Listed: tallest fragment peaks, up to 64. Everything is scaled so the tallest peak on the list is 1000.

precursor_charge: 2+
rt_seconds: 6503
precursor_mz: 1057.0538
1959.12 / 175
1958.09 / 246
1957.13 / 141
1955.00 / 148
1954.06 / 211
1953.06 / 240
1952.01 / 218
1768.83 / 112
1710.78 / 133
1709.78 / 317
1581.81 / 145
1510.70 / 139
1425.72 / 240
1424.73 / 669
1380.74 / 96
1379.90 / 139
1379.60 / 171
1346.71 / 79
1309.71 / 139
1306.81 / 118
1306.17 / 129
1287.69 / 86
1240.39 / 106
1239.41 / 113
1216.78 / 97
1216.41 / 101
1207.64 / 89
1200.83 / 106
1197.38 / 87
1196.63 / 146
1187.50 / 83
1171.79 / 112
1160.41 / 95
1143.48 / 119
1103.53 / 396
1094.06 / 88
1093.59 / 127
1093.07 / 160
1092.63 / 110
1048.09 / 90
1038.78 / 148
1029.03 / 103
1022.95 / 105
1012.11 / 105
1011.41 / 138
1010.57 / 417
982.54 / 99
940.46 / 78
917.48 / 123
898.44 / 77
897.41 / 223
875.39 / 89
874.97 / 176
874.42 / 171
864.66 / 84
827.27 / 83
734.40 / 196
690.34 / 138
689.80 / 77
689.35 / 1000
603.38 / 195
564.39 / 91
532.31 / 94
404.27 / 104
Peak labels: 689.35 = y7 | 917.48 = y9 | 1103.53 = y10 | 1379.60 = y12 | 1510.70 = y13 | 1581.81 = y14 | 1709.78 = y15 | 404.27 = b1 | 532.31 = b2 | 603.38 = b3 | 734.40 = b4 | 897.41 = b5 | 1010.57 = b6 | 1196.63 = b7 | 1309.71 = b8 | 1424.73 = b9 | 1768.83 = b13 | 982.54 = a6 | 1048.09 = p-H2O++ | 898.44 = b5 13C | 1011.41 = b6 13C | 1425.72 = b9 13C | 1710.78 = y15 13C
Rank 1: [+304.2071]-VQAMYIWIDGTGEGLR
Certainty: confident, 99%
Modified residues: a TMTpro tag on the N-terminus
Chemical formula: C89[13C]7H150N22[15N]2O27S
Theoretical neutral mass: 2112.0999 Da
Intensity explained: 51%
Order taken from the database: G10-E13, G14-R16

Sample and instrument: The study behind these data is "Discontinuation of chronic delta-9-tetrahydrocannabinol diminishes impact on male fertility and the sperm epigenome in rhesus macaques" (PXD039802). Taxon: Macaca mulatta. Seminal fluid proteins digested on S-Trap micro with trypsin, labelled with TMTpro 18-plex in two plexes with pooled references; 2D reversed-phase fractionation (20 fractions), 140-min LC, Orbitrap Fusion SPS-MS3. Experimental condition: run type: fraction series; material: seminal fluid; mixed conditions: pre-THC, moderate THC, heavy THC and post-discontinuation samples plus pooled reference. Proteins were subjected to digestion with trypsin. Analysis was carried out on Orbitrap Fusion. Fragments were measured at unit resolution, so match them within 0.5 m/z.